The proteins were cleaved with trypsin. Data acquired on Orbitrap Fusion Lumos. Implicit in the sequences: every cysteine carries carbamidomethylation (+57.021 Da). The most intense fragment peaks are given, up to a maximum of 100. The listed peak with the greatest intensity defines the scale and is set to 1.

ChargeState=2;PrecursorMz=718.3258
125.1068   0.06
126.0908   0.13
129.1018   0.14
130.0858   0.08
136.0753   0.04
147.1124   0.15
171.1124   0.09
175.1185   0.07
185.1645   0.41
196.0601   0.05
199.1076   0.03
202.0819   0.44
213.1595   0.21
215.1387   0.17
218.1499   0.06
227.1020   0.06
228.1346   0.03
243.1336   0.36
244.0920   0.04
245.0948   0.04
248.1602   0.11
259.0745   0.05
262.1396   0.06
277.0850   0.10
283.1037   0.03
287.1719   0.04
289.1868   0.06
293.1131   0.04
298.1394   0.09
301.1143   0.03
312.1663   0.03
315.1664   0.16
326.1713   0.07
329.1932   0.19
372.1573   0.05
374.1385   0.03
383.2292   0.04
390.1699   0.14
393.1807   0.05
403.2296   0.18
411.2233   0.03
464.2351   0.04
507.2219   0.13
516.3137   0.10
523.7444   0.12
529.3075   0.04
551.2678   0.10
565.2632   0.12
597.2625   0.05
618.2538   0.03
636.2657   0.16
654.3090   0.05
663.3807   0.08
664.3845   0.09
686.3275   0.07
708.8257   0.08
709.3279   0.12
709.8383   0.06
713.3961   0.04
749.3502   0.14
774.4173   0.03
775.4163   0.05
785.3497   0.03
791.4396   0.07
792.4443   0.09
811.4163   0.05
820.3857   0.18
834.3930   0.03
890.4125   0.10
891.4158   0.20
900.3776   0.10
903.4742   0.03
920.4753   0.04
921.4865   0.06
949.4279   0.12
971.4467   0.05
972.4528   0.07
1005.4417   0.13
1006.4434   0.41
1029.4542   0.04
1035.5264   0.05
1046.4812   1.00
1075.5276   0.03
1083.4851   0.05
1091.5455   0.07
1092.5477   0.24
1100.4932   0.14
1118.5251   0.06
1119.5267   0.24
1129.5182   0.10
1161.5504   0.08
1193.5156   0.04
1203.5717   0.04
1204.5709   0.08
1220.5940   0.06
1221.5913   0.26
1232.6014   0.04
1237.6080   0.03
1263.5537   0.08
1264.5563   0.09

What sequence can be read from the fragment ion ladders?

The precursor at m/z 718.3258, charge 2+, has a neutral mass of 1434.637 Da.

In the y series, reading runs from the C-terminus and begins at water plus a proton (19.018):
y1 147.1124: +128.0946 = K
y2 262.1396: +115.0272 = D
y3 393.1807: +131.0411 = M
y4 507.2219: +114.0412 = N
y5 636.2657: +129.0438 = E
y6 749.3502: +113.0845 = L/I
y7 820.3857: +71.0355 = A
y8 949.4279: +129.0422 = E
y9 1046.4812: +97.0533 = P
y10 1193.5156: +147.0344 = M(+15.99)
Taking the last y ion from MH+ leaves 242.13 = perhaps E + L/I, or K + N (order unknown)

b series, read from the N-terminus, beginning at a proton (1.007):
b2 243.1336: +242.1263 = perhaps E + L/I, or K + N (order unknown)
b3 390.1699: +147.0363 = M(+15.99)

Putting the steps together: <gap 242.1263>M[Oxidation]PEALENMDK. This is not a full sequence. L = Leu or Ile.

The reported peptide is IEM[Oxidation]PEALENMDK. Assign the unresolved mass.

242.1263: IE, 242.127 by calculation
Total: 1434.637 Da calculated, 1434.637 Da from the precursor.

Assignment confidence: 99%
Fragment ions: 129.1018 y1-H2O, 130.0858 y1-NH3, 147.1124 y1, 215.1387 a2, 243.1336 b2, 262.1396 y2, 298.1394 internal PEA, 326.1713 b3-CH4SO, 372.1573 b3-H2O, 374.1385 internal EM[Oxidation]P, 390.1699 b3, 393.1807 y3, 411.2233 internal PEAL, 507.2219 y4, 523.7444 y9^2, 565.2632 y10-CH4SO^2, 597.2625 y10^2, 618.2538 y5-H2O, 636.2657 y5, 654.3090 internal PEALEN, 686.3275 p-CH4SO^2, 749.3502 y6, 820.3857 y7, 949.4279 y8, 1029.4542 y9-NH3, 1046.4812 y9, 1129.5182 y10-CH4SO, 1193.5156 y10